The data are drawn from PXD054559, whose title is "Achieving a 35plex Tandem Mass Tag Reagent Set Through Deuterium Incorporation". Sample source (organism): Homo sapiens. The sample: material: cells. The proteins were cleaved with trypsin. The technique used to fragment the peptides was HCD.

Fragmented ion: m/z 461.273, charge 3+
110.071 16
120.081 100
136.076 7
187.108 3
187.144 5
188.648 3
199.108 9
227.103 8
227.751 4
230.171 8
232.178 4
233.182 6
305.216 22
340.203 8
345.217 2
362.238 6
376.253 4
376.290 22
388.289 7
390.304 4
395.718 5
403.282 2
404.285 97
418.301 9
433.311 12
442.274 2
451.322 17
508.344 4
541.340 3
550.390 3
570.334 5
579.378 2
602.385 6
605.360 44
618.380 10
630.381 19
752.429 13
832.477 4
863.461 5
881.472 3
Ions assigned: imm F at 120.081, b1 at 404.285, y3 at 605.360, tag ion at 305.216, a1 at 376.290, b3 at 630.381, y1 at 451.322, y4 at 752.429, y1-18 at 433.311, int PE-28 at 199.108, int PE at 227.103, a3 at 602.385, y5-18 at 863.461, y2 at 508.344, y5 at 881.472
Interpretation: [TMTpro]-VPEFD[Dehydrated]GK[TMTpro]
Certainty: 0.90
Modified residues: a TMTpro tag on the N-terminus, dehydration on D5 and a TMTpro tag on K7 | Elemental formula: C52[13C]14H102N10[15N]4O17 | Matched intensity: 74% | Cleavages seen: 6 of 6 | Measured neutral mass: 1380.797 Da | Residues the ladder does not order: none